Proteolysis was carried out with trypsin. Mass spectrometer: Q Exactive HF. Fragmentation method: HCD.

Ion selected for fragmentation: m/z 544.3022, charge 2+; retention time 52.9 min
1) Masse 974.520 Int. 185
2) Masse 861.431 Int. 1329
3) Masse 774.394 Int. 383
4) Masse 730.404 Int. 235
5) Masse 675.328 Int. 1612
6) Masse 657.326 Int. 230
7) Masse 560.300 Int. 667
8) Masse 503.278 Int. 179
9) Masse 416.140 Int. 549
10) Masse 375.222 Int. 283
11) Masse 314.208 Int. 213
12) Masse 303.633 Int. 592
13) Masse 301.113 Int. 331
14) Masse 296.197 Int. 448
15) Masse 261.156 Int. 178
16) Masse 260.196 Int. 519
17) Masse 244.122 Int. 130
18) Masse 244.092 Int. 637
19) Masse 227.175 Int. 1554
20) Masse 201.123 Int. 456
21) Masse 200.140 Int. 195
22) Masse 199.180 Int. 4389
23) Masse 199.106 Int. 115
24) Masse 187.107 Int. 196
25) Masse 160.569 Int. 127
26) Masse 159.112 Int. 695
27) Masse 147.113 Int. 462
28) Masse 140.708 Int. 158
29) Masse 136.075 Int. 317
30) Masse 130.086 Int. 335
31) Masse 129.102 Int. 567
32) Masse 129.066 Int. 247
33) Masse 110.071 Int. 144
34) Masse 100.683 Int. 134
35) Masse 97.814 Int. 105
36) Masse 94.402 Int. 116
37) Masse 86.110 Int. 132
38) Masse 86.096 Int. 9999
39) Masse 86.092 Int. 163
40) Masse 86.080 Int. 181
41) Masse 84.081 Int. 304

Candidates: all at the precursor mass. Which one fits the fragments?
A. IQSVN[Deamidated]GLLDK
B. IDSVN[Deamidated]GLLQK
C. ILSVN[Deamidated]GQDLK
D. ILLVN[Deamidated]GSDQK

It's C: ILSVN[Deamidated]GQDLK.

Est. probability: 99%
Marked peaks: 86.096 [immonium L/I]; 199.180 [a2+]; 675.328 [y6+]; 227.175 [b2+]; 861.431 [y8+]; 159.112 [int. SV-CO]; 560.300 [y5+]; 244.092 [int. QD]; 129.102 [y1-H2O+]; 416.140 [int. N[Deamidated]GQD]; 260.196 [y2+]; 147.113 [y1+]; 201.123 [int. LS]; 296.197 [b3-H2O+]; 774.394 [y7+]; 130.086 [y1-NH3+]; 301.113 [int. N[Deamidated]GQ]; 84.081 [immonium K-NH3]; 375.222 [y3+]; 657.326 [y6-H2O+]; 314.208 [b3+]; 187.107 [int. SV]; 974.520 [y9+]; 503.278 [y4+]